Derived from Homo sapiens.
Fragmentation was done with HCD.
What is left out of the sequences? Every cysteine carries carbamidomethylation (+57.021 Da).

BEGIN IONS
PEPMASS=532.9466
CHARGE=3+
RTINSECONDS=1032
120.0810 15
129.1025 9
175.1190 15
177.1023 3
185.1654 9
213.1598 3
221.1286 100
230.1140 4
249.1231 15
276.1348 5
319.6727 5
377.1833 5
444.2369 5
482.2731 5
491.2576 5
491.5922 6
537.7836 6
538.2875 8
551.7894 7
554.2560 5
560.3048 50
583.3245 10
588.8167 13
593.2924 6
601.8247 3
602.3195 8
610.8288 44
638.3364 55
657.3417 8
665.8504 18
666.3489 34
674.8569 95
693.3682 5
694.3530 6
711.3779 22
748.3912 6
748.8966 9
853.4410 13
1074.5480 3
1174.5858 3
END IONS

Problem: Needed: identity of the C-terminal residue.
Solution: Arginine, written R.

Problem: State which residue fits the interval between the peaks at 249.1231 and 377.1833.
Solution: The residue mass of glutamine (Q) is 128.0586, which matches the gap of 128.0602.

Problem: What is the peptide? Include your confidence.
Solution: TFQTPLRDPQTHR
Est. probability: 99%

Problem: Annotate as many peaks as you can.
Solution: y1 175.1190; y5 638.3364; y5^2 319.6727; y9^2 560.3048; y10^2 610.8288; y11^2 674.8569; y12^2 748.3912; b2 249.1231; b3 377.1833; y9-NH3^2 551.7894; y10-H2O^2 601.8247; y10-NH3^2 602.3195; y11-H2O^2 665.8504; y11-NH3^2 666.3489; a2 221.1286; internal-QT 230.1140; internal-FQ 276.1348; internal-PLRD 482.2731; imm F 120.0810; y12^2 13C 748.8966

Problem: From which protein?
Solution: Transforming acidic coiled-coil-containing protein 3 (TACC3, Q9Y6A5), residues 56 to 68.